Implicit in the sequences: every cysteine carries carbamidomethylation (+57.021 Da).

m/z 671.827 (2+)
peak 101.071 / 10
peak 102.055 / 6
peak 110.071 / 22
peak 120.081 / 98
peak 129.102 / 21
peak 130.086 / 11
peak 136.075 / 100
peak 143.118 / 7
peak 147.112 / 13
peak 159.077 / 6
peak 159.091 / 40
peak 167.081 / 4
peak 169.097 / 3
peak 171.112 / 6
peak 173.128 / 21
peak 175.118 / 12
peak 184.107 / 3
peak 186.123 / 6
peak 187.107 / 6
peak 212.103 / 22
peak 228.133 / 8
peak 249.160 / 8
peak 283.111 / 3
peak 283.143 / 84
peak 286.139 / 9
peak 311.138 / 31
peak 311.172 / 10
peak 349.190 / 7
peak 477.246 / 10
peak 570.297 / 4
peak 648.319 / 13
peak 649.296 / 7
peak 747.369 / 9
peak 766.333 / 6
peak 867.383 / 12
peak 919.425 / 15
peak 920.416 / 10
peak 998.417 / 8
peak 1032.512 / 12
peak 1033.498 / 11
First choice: FYLGDVGNGAAMK (99%)
Cleavages seen: 7 of 12
Neutral mass: 1341.639 Da
Stretches of unproven order: F1-Y2, G4-D5, G7-N8, G9-A10, A11-M12
Peak identities: 120.081 is imm(F), 129.102 is y1-H2O, 130.086 is y1-NH3, 136.075 is imm(Y), 143.118 is int(LG-CO), 147.112 is y1, 171.112 is int(LG), 283.143 is a2, 286.139 is int(LGD), 311.138 is b2, 349.190 is y3, 477.246 is y5, 648.319 is y7, 747.369 is y8, 919.425 is y10, 1032.512 is y11

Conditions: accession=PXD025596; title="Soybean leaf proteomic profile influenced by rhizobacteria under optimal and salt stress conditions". The sample was sourced from Glycine max. Experimental condition: material: leaf; setting: growth chamber, vermiculite; time: 28 days after planting. For digestion, trypsin was used. What were the spectra measured on? Q Exactive HF.